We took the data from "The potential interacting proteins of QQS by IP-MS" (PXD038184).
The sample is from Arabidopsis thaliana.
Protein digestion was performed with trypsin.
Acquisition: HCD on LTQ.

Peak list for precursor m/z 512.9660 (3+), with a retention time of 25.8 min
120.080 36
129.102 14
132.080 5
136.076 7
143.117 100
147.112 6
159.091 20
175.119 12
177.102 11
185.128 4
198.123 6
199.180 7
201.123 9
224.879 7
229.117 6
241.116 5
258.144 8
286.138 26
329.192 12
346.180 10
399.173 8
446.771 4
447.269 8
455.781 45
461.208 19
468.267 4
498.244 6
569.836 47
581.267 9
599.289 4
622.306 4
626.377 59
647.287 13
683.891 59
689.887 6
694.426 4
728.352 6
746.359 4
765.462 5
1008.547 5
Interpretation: [+57.0215]-IDILDQALLRPGR [favoured]
Measured neutral mass: 1535.876 Da
Matched peaks: y1 = 175.119; y3 = 329.192; y8++ = 455.781; y10++ = 569.836; y11++ = 626.377; y12++ = 683.891; b2 = 286.138; y4-NH3 = 468.267; y6-NH3 = 694.426; y7-NH3 = 765.462; y8-NH3++ = 447.269; y9-NH3 = 1008.547; a1 = 143.117; a2 = 258.144; int AL = 185.128; int DI-CO = 201.123; int DI = 229.117